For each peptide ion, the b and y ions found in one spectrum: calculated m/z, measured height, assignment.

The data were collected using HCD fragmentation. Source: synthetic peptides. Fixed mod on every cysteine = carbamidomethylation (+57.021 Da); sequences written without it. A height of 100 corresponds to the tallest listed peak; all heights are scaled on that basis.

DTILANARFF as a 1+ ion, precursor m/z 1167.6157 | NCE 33
1052.589: 100 (y9)
855.468: 34 (b8)
330.166: 33 (b3)
443.250: 30 (b4)
514.287: 18 (b5)
540.293: 13 (y4)
699.367: 13 (b7)
1002.537: 12 (b9)
469.256: 11 (y3)
725.373: 10 (y6)
654.336: 9 (y5)
217.082: 8 (b2)
628.330: 8 (b6)
838.457: 8 (y7)
313.155: 7 (y2)
951.541: 5 (y8)
166.086: 2 (y1)

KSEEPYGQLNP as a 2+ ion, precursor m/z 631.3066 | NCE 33
116.071: 100 (y1)
919.416: 55 (b8)
734.336: 27 (b6)
474.219: 24 (b4)
1032.500: 24 (b9)
230.114: 21 (y2)
1146.543: 21 (b10)
791.357: 16 (b7)
571.272: 10 (b5)
396.182: 9 (b7^2)
460.211: 5 (b8^2)
345.177: 4 (b3)
216.134: 3 (b2)
516.753: 3 (b9^2)
788.394: 3 (y7)
286.140: 2 (b5^2)

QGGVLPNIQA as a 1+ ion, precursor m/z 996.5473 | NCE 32
542.293: 100 (y5)
342.177: 22 (b4)
655.377: 16 (y6)
331.198: 15 (y3)
455.261: 10 (b5)
243.109: 9 (b3)
666.357: 9 (b7)
218.114: 8 (y2)
779.441: 7 (b8)
186.087: 3 (b2)
445.241: 3 (y4)

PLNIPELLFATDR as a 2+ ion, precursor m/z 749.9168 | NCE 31
1061.563: 100 (y9)
325.187: 63 (b3)
1288.690: 16 (y11)
211.144: 14 (b2)
438.271: 10 (b4)
175.119: 9 (y1)
1174.647: 6 (y10)
835.467: 5 (y7)
964.510: 5 (y8)
531.285: 4 (y9^2)
609.299: 4 (y5)
1401.774: 3 (y12)
462.231: 2 (y4)
722.383: 2 (y6)

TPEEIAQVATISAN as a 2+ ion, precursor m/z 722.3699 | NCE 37
133.061: 100 (y1)
769.373: 52 (b7)
457.193: 33 (b4)
868.441: 32 (b8)
641.314: 29 (b6)
204.098: 26 (y2)
570.277: 24 (b5)
199.108: 10 (b2)
291.130: 10 (y3)
328.150: 10 (b3)
939.478: 5 (b9)